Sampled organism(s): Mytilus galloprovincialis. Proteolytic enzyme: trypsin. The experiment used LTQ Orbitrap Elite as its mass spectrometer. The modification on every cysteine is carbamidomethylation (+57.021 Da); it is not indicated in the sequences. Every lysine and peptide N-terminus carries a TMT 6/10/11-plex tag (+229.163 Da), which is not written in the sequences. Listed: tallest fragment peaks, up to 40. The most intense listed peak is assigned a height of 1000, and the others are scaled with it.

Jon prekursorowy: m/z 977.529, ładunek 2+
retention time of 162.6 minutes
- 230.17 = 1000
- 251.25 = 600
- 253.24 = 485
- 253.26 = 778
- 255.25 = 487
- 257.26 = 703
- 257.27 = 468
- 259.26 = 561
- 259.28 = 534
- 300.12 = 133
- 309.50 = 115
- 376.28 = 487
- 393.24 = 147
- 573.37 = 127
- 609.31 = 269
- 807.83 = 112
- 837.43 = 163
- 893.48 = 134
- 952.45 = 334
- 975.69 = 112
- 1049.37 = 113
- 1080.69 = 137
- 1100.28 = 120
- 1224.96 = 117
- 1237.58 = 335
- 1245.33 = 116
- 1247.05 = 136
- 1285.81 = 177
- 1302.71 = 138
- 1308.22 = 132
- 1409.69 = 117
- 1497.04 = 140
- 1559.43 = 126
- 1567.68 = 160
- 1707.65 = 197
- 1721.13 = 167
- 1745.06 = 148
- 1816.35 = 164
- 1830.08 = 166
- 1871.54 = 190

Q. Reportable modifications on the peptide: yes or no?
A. The answer is no.

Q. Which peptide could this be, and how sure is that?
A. {"YSELDDAVDILDK": "confident, 98%"}

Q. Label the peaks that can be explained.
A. 230.17 (whole tag); 376.28 (y1); 1237.58 (b9); 952.45 (b6); 609.31 (b3); 837.43 (b5); 393.24 (b1)

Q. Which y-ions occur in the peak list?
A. y1.

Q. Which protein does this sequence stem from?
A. DNA polymerase delta subunit 2 (MGAL_10B021294, A0A8B6C0H5), residues 326 to 338.

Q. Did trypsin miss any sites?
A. No site was missed.

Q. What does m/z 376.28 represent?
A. mz=376.28; ion=y1; description=the last residue (K), charge 1+